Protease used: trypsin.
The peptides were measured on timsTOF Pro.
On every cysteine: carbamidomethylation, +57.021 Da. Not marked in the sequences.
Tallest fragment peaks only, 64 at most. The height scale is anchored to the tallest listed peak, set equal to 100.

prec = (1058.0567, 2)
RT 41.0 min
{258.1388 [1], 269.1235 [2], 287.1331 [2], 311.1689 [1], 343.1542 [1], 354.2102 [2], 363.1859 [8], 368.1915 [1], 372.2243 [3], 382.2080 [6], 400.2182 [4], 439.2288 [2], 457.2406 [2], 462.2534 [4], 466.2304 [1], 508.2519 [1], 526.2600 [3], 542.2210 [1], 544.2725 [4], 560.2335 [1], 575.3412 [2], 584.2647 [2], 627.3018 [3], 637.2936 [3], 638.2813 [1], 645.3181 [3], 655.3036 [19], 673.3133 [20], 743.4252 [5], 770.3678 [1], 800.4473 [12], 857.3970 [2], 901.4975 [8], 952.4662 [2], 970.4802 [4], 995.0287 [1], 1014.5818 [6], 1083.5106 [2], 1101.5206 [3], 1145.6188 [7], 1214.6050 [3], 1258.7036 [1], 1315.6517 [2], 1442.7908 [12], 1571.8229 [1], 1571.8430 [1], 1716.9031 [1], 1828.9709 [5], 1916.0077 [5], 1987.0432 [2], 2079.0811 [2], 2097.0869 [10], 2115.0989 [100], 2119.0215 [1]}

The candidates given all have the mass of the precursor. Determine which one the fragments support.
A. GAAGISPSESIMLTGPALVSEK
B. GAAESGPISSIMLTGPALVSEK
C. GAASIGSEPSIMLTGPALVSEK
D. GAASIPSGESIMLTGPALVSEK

C

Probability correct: 99%
Peak assignments:
m/z 269.1235: b4-H2O
m/z 287.1331: b4
m/z 363.1859: y3
m/z 372.2243: a5
m/z 382.2080: b5-H2O
m/z 400.2182: b5
m/z 439.2288: b6-H2O
m/z 457.2406: b6
m/z 462.2534: y4
m/z 526.2600: b7-H2O
m/z 544.2725: b7
m/z 575.3412: y5
m/z 645.3181: a8
m/z 655.3036: b8-H2O
m/z 673.3133: b8
m/z 743.4252: y7
m/z 770.3678: b9
m/z 800.4473: y8
m/z 857.3970: b10
m/z 901.4975: y9
m/z 952.4662: b11-H2O
m/z 970.4802: b11
m/z 1014.5818: y10
m/z 1083.5106: b12-H2O
m/z 1101.5206: b12
m/z 1145.6188: y11
m/z 1214.6050: b13
m/z 1258.7036: y12
m/z 1315.6517: b14
m/z 1442.7908: y14
m/z 1571.8430: y15
m/z 1828.9709: y18
m/z 1916.0077: y19
m/z 1987.0432: y20
m/z 2115.0989: prec